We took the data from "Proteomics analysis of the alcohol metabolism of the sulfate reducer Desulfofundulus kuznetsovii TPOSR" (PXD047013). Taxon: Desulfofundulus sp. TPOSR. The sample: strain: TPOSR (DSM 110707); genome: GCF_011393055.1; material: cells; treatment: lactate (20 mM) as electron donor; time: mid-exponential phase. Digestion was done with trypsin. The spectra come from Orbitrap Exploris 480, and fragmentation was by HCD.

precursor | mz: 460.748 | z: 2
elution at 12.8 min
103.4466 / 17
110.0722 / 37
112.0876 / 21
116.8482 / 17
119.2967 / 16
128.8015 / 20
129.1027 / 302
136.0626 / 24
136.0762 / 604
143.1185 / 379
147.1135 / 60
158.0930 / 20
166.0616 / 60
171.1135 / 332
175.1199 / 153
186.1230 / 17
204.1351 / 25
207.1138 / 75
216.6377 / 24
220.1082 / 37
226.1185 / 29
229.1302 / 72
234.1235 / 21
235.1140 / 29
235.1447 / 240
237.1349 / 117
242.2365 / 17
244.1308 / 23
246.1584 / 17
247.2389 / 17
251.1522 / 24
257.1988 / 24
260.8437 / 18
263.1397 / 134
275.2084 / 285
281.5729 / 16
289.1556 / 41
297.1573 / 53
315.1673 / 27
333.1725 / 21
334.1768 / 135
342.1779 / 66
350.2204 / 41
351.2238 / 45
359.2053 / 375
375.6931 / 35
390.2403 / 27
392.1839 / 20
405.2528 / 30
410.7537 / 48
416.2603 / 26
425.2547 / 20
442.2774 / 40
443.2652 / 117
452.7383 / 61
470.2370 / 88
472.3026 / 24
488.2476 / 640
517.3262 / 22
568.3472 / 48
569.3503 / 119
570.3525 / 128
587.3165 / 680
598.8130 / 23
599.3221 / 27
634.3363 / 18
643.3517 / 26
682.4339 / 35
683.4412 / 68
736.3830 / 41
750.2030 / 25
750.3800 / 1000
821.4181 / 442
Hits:
#1 VAYVEPSR 99%
PTMs: none; Chemical formula: C41H65N11O13; Calculated mass: 919.4763 Da; Share of listed intensity explained: 67%; Measured neutral mass: 919.481 Da; Order taken from the database: P6-S7
Identified fragments: 112.09 immonium R-NH3, 136.08 immonium Y, 143.12 a2, 158.09 y1-NH3, 171.11 b2, 175.12 y1, 235.14 internal-YV-CO, 263.14 internal-YV, 334.18 b3, 342.18 y3-NH3, 359.21 y3, 375.69 y6++, 392.18 internal-YVE, 470.24 y4-H2O, 488.25 y4, 587.32 y5, 750.38 y6, 821.42 y7